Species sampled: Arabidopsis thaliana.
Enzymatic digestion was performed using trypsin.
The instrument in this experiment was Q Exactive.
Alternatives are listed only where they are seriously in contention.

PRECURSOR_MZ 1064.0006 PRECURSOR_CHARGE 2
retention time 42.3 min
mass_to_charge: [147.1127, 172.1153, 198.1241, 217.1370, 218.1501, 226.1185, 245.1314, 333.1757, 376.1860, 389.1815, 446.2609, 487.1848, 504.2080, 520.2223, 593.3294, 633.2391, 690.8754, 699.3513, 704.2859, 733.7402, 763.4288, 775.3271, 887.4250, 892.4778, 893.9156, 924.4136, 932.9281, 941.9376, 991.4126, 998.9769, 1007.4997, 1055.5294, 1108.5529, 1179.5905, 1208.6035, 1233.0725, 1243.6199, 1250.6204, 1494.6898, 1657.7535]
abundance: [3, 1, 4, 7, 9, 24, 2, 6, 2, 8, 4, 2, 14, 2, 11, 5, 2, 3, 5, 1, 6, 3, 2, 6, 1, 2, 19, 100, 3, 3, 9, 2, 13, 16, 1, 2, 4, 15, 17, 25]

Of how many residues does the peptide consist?
It contains 19 residues.

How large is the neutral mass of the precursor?
Evaluating 2 × (m/z − 1.00728) gives 2125.987 Da.

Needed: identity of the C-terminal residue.
Lysine, symbol K.

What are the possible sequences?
{"MLPQYDEAATDEGIFLDAK": "confident"}

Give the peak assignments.
147.1127 y1, 198.1241 PQ-28 internal, 217.1370 a2, 218.1501 y2, 226.1185 PQ internal, 245.1314 b2, 333.1757 y3, 376.1860 FLD internal, 389.1815 PQY internal, 446.2609 y4, 504.2080 PQYD internal, 593.3294 y5, 704.2859 PQYDEA internal, 763.4288 y7, 892.4778 y8, 932.9281 y17-18^2+, 941.9376 y17^2+, 1007.4997 y9, 1108.5529 y10, 1179.5905 y11, 1250.6204 y12, 1494.6898 y14, 1657.7535 y15

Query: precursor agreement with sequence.
Referenced to the computed m/z of 1064.0012, the error is -0.5 ppm.

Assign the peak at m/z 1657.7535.
It is y15 at m/z 1657.7535: the last 15 residues (YDEAATDEGIFLDAK), charge 1+.

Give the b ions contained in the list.
b2.